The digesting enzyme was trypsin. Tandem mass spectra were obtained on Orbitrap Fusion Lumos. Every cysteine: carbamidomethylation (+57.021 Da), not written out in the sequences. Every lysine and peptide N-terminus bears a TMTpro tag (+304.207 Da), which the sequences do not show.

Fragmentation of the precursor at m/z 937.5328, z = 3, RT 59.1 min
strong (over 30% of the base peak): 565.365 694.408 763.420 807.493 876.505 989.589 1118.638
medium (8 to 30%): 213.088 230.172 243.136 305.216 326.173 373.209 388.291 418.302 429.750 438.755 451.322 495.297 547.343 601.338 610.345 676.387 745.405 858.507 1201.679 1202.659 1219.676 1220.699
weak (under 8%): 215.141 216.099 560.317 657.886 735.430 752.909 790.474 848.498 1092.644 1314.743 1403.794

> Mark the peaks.
b5	876.505
b4	763.420
y4	807.493
b6	989.589
y2	565.365
y3	694.408
b7	1118.638
b4-H2O	745.405
b8-H2O	1201.679
b3	676.387
y1	451.322
b8	1219.676
b1	418.302
b2	547.343
intact tag	305.216
LATS internal	373.209
LE internal	243.136
b10	1403.794
TL internal	215.141
SQ internal	216.099
b9-H2O	1314.743
y4-NH3	790.474

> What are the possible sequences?
LEESLLETLATSQGNILENK (confident, 98%)

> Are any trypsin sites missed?
None.

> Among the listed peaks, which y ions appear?
y1, y2, y3 and y4.